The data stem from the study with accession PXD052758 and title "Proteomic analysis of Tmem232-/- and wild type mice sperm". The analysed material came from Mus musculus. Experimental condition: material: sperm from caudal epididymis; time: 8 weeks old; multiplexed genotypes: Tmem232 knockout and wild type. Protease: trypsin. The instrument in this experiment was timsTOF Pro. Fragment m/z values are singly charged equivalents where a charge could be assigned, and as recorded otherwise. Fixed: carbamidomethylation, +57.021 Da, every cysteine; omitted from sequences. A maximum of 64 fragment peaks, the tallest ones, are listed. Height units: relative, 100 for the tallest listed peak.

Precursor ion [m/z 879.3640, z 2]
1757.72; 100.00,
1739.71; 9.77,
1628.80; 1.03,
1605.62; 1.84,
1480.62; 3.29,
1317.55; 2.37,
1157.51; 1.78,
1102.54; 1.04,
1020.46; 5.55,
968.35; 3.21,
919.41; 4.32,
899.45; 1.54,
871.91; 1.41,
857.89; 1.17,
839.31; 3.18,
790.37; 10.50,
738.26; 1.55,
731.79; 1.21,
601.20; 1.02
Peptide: YNYCHTEPCCVVR, 99%
Mods: only the fixed ones
Monoisotopic mass: 1756.7120 Da
Error: +0.8 ppm
Explained intensity: 88%
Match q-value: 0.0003
Organism: Mus musculus
Measured neutral mass: 1756.713 Da
Peak labels:
1757.72; 100.00 <precursor>,
1739.71; 9.77 <?>,
1628.80; 1.03 <?>,
1605.62; 1.84 <?>,
1480.62; 3.29 <y11>,
1317.55; 2.37 <y10>,
1157.51; 1.78 <y9>,
1102.54; 1.04 <?>,
1020.46; 5.55 <y8>,
968.35; 3.21 <b7>,
919.41; 4.32 <y7>,
899.45; 1.54 <?>,
871.91; 1.41 <?>,
857.89; 1.17 <?>,
839.31; 3.18 <b6>,
790.37; 10.50 <y6>,
738.26; 1.55 <b5>,
731.79; 1.21 <?>,
601.20; 1.02 <b4>